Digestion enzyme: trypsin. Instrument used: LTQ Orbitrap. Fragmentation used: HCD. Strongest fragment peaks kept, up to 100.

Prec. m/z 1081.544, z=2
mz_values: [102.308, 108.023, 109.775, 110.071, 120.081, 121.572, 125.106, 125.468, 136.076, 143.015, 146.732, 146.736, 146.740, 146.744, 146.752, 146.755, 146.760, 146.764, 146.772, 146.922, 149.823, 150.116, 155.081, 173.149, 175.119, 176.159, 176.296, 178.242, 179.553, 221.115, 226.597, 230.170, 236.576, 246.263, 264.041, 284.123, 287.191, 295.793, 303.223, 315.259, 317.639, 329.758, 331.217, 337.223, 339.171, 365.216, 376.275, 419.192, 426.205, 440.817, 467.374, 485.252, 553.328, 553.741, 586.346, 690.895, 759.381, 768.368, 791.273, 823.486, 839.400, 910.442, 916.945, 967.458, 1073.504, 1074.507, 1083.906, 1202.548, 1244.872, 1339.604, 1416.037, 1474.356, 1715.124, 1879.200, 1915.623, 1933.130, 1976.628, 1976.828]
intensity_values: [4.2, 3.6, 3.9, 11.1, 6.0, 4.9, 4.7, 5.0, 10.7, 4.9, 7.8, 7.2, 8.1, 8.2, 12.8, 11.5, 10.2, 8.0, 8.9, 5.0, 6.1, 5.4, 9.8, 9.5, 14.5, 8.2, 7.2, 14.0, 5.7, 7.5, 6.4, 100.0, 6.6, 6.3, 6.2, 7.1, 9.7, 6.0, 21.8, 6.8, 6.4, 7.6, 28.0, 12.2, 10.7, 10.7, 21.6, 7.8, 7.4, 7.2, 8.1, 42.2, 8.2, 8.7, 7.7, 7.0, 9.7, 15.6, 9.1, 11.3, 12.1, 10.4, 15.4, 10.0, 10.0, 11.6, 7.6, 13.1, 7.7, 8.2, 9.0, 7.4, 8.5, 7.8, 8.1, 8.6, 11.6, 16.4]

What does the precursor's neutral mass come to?
In daltons, 2161.073, from (m/z − 1.00728) × 2.

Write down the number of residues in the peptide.
Residues: 17.

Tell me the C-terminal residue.
R, that is, arginine.

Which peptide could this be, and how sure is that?
[TMT6plex]-TPPGLQHEYAAPADYFR
ID confidence: 0.99

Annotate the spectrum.
175.119 is y1, 485.252 is y3, 768.368 is y6, 839.400 is y7, 910.442 is y8, 1073.504 is y9, 1202.548 is y10, 1339.604 is y11, 331.217 is b1, 823.486 is b6, 303.223 is a1, 284.123 is PAD internal, 365.216 is PPGL internal, 110.071 is immonium H, 120.081 is immonium F, 136.076 is immonium Y, 230.170 is intact tag, 1074.507 is y9 isotope